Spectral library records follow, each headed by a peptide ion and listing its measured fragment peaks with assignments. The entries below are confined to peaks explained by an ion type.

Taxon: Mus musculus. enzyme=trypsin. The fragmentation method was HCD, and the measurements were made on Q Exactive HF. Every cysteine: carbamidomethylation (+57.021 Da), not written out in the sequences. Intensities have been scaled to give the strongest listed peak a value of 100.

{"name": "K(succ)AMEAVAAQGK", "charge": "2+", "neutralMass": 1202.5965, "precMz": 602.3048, "ms2": [[101.071, 9, "imm(Q)"], [104.053, 5, "imm(M)"], [129.102, 35, "y1-H2O"], [130.086, 12, "y1-NH3"], [147.113, 16, "y1"], [171.112, 7, "internal-AV"], [186.124, 8, "y2-H2O"], [200.103, 6, "internal-AQ"], [201.123, 32, "a1"], [204.134, 30, "y2"], [242.150, 6, "internal-AVA"], [261.091, 6, "internal-ME"], [271.141, 6, "internal-AAQ"], [272.160, 100, "a2"], [282.145, 17, "b2-H2O"], [300.155, 63, "b2"], [314.181, 7, "y7-NH3++"], [315.165, 17, "y3-NH3"], [332.127, 16, "internal-AME"], [332.193, 26, "y3"], [371.192, 6, "internal-EAVA"], [403.167, 7, "internal-AMEA"], [403.230, 29, "y4"], [431.196, 31, "b3"], [457.237, 4, "y5-NH3"], [474.268, 34, "y5"], [560.240, 4, "b4"], [573.343, 18, "y6"], [631.278, 4, "b5"], [644.373, 25, "y7"], [755.396, 4, "y8-H2O"], [773.416, 18, "y8"], [904.453, 34, "y9"], [975.491, 14, "y10"]]}
Estimated probability: 0.99

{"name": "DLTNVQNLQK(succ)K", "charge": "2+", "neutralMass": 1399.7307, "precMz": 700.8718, "ms2": [[101.071, 7, "imm(Q)"], [129.102, 16, "y1-H2O"], [130.086, 13, "y1-NH3"], [147.113, 26, "y1"], [186.123, 8, "internal-NV-CO"], [198.087, 6, "internal-TN-H2O"], [201.123, 100, "a2"], [214.117, 4, "internal-NV"], [216.098, 33, "internal-TN"], [228.134, 5, "internal-VQ"], [229.118, 49, "b2"], [242.149, 3, "internal-LQ"], [243.108, 4, "internal-QN"], [312.155, 16, "b3-H2O"], [315.166, 9, "internal-TNV"], [330.166, 10, "b3"], [342.178, 3, "internal-NVQ"], [356.192, 7, "internal-QNL"], [357.213, 6, "y2-H2O"], [375.223, 30, "y2"], [426.197, 13, "b4-H2O"], [427.181, 3, "b4-NH3"], [444.207, 6, "b4"], [486.260, 11, "y3-NH3"], [503.283, 14, "y3"], [515.278, 3, "a5"], [526.253, 4, "b5-NH3"], [543.277, 10, "b5"], [616.364, 14, "y4"], [730.410, 17, "y5"], [841.442, 14, "y6-NH3"], [858.465, 16, "y6"], [957.536, 11, "y7"], [1071.580, 9, "y8"]]}
Estimated probability: 0.99

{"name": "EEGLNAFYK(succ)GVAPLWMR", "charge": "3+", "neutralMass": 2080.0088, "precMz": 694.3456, "ms2": [[102.056, 8, "a1"], [120.081, 49, "imm(F)"], [129.103, 36, "internal-GV-CO"], [136.076, 50, "imm(Y)"], [141.102, 6, "internal-AP-CO"], [143.118, 11, "internal-GL-CO"], [157.098, 9, "internal-GV"], [159.092, 11, "imm(W)"], [169.098, 7, "internal-AP"], [171.114, 6, "internal-GL"], [175.120, 33, "y1"], [183.150, 23, "internal-PL-CO"], [186.088, 6, "internal-NA"], [211.145, 12, "internal-PL"], [228.134, 10, "internal-LN"], [231.098, 14, "a2"], [241.082, 15, "b2-H2O"], [259.094, 8, "b2"], [285.156, 12, "internal-GLN"], [286.138, 9, "internal-K(succ)G"], [298.104, 7, "b3-H2O"], [299.172, 6, "internal-LNA"], [306.160, 13, "y2"], [316.115, 8, "b3"], [333.157, 9, "internal-NAF"], [351.692, 23, "y5++"], [356.195, 7, "internal-GLNA"], [385.209, 8, "internal-K(succ)GV"], [392.181, 12, "internal-YK(succ)"], [397.223, 8, "internal-PLW"], [411.186, 9, "b4-H2O"], [449.203, 9, "internal-YK(succ)G"], [475.212, 10, "y3-NH3"], [492.240, 26, "y3"], [525.229, 9, "b5-H2O"], [596.269, 39, "b6-H2O"], [605.328, 16, "y4"], [614.282, 8, "b6"], [685.351, 6, "y5-NH3"], [702.378, 100, "y5"], [743.336, 6, "b7-H2O"], [761.346, 8, "b7"], [773.414, 62, "y6"], [872.477, 14, "y7"], [929.506, 81, "y8"], [1157.609, 7, "y9"]]}
Estimated probability: 0.99

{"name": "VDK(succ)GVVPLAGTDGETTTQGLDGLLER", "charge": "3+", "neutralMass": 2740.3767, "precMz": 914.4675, "ms2": [[101.072, 16, "imm(Q)"], [175.119, 59, "y1"], [183.149, 37, "internal-PL-CO"], [211.144, 32, "internal-PL"], [212.103, 19, "internal-TQ-H2O"], [230.113, 14, "internal-TQ"], [256.165, 11, "internal-GVV"], [282.181, 24, "internal-PLA"], [286.138, 17, "internal-K(succ)G"], [304.161, 33, "y2"], [344.146, 20, "internal-DK(succ)"], [345.140, 10, "internal-AGTD"], [385.207, 57, "internal-K(succ)GV"], [401.166, 23, "internal-DK(succ)G"], [417.246, 49, "y3"], [443.213, 30, "b3"], [472.241, 15, "a4"], [482.224, 34, "b4-H2O"], [500.234, 55, "b4"], [555.279, 28, "internal-PLAGTD"], [581.292, 24, "b5-H2O"], [587.351, 97, "y5"], [599.303, 86, "b5"], [680.361, 15, "b6-H2O"], [698.373, 45, "b6"], [702.378, 49, "y6"], [815.469, 19, "y7"], [872.483, 100, "y8"], [983.518, 17, "y9-NH3"], [1000.541, 28, "y9"], [1022.519, 12, "y20++"], [1101.588, 34, "y10"], [1202.640, 21, "y11"], [1303.685, 19, "y12"]]}
Estimated probability: 0.99

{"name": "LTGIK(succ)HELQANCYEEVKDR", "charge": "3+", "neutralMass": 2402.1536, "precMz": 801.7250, "ms2": [[101.071, 22, "imm(Q)"], [110.072, 30, "imm(H)"], [133.043, 34, "imm(C(cam))"], [136.076, 59, "imm(Y)"], [158.092, 31, "y1-NH3"], [175.119, 100, "y1"], [186.087, 30, "internal-AN"], [187.144, 62, "a2"], [197.127, 15, "b2-H2O"], [215.139, 44, "b2"], [244.165, 19, "a3"], [254.151, 32, "b3-H2O"], [267.107, 17, "internal-HE"], [272.160, 45, "b3"], [290.147, 29, "y2"], [366.175, 19, "internal-K(succ)H"], [418.242, 36, "y3"], [500.275, 14, "y4-NH3"], [517.309, 37, "y4"], [646.351, 53, "y5"], [775.395, 63, "y6"], [879.449, 27, "b7"], [895.912, 24, "y14++"], [938.461, 52, "y7"], [992.539, 19, "b8"], [1098.488, 26, "y8"], [1212.534, 15, "y9"], [1283.565, 21, "y10"]]}
Estimated probability: 0.99